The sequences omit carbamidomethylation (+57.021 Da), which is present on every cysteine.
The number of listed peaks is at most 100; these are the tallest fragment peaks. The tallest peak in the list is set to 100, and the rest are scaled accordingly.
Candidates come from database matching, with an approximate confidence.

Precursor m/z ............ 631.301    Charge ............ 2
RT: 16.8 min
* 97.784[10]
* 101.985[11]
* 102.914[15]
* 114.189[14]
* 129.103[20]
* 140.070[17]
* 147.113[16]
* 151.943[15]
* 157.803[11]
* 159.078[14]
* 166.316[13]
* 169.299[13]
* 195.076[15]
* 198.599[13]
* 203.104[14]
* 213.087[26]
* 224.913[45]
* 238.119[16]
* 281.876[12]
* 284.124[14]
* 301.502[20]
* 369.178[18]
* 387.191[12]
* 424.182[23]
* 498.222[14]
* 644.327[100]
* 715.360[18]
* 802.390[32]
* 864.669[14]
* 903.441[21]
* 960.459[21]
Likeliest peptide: ETAGTSAPAAEEK (99%)
Modifications: none
Molecular formula: C51H84N14O23
Calculated monoisotopic mass: 1260.5834 Da
Matched intensity: 55%
Backbone bonds with an ion: 6 of 12
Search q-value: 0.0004
Residues whose order the peaks leave open: E1-A3, P8-E12
Fragment ions:
ion	m/z
y(1)-H2O	129.103
y(1)	147.113
internal GT	159.078
a(2)	203.104
b(2)-H2O	213.087
b(3)-H2O	284.124
internal PAAE	369.178
y(3)-H2O	387.191
internal PAAEE	498.222
y(6)	644.327
y(7)	715.360
y(8)	802.390
y(9)	903.441
y(10)	960.459

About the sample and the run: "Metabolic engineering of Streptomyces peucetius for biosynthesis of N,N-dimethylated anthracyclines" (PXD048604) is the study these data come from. This sample is of Streptomyces peucetius subsp. caesius origin. The peptides result from digestion with trypsin. Fragmentation by HCD; spectra measured on Q Exactive HF.